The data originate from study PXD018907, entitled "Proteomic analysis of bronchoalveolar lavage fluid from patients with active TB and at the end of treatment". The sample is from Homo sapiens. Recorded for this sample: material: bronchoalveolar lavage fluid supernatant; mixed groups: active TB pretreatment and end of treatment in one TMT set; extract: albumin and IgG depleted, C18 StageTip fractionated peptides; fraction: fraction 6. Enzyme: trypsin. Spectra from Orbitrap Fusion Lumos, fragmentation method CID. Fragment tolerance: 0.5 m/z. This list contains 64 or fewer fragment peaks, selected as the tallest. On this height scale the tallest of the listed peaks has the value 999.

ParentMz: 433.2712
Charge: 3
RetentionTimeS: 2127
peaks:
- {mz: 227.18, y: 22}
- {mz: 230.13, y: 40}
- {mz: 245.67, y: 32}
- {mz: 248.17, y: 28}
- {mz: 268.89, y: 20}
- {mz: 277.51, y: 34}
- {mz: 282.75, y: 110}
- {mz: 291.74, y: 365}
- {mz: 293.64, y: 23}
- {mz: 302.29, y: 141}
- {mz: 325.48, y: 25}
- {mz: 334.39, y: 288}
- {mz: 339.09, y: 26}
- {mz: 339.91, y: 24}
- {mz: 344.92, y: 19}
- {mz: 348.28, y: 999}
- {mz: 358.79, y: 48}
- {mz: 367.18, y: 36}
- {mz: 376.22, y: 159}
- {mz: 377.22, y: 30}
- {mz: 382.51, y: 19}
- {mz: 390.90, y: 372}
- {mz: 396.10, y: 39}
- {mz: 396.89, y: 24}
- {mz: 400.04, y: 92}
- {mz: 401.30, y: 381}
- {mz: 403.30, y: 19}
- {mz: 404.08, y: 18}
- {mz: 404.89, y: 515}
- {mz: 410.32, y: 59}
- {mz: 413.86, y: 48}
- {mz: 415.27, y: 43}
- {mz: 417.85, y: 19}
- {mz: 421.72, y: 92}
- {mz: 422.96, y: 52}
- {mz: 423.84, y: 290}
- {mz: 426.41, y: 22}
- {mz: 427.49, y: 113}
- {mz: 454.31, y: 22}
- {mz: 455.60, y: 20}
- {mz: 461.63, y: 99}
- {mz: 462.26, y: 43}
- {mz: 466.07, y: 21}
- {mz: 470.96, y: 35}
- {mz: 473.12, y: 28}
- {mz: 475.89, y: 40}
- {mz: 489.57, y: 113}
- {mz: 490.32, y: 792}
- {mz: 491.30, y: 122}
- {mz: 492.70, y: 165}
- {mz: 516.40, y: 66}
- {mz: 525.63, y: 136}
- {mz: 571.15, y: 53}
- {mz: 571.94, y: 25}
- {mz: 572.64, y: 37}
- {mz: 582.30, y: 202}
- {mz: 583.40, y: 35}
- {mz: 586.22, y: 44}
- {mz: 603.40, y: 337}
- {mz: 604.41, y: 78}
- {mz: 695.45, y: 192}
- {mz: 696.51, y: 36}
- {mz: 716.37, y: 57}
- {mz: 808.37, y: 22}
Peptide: [+229.1629]-HSQIINK[+229.1629], 99%
Mods: a TMT 6/10/11-plex tag on the N-terminus and a TMT 6/10/11-plex tag on K7; Chemical formula: C52[13C]8H102N14[15N]2O15; Precursor mass error: -0.1 ppm; Matched intensity: 58%; Backbone bonds with an ion: 6 of 6; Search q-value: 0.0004; Protein: BPI fold-containing family A member 2 (BPIFA2, Q96DR5); Location: 189-195; Protein's organism: Homo sapiens; Order taken from the database: none
Labelled peaks:
291.74,b3 2+
302.29,y3 2+
348.28,b4 2+
358.79,y4 2+
367.18,b1
376.22,y1
377.22,y1 iso1
404.89,b5 2+
427.49,parent-H2O 3+
454.31,b2
461.63,b6 2+
490.32,y2
491.30,y2 iso1
582.30,b3
583.40,b3 iso1
603.40,y3
604.41,y3 iso1
695.45,b4
696.51,b4 iso1